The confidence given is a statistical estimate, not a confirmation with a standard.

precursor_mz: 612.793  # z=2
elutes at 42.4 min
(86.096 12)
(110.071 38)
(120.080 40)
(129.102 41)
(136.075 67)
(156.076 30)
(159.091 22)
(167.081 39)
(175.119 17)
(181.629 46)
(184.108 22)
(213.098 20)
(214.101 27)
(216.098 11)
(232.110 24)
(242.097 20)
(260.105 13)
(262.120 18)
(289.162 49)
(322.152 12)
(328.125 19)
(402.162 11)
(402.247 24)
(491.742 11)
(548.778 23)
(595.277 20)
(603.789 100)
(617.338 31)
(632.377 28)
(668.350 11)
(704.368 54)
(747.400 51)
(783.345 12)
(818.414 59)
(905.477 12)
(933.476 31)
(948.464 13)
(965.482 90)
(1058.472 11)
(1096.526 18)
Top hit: QMFNSSQIGGR
Conf.: near certain, 99%
PTMs: none | Monoisotopic mass: 1223.5717 Da | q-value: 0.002 | Peptide ends: one end was not made by the enzyme
Peak annotations: [(175.119, "y1"), (289.162, "y3"), (402.247, "y4"), (617.338, "y6"), (704.368, "y7"), (818.414, "y8"), (965.482, "y9"), (1096.526, "y10"), (260.105, "b2"), (948.464, "y9-NH3"), (242.097, "b2-H2O"), (232.110, "a2"), (603.789, "precursor-H2O++"), (216.098, "internal SQ"), (262.120, "internal FN"), (86.096, "immonium L/I"), (120.080, "immonium F")]

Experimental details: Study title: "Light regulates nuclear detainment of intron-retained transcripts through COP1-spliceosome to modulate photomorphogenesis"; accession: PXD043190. Sample species: Arabidopsis thaliana. Conditions of this sample: genotype: DCS3 overexpression (HA tag); treatment: immunoprecipitation bait DCS3 (HA tag). Digestion protease: trypsin. Measured on Orbitrap Fusion (HCD).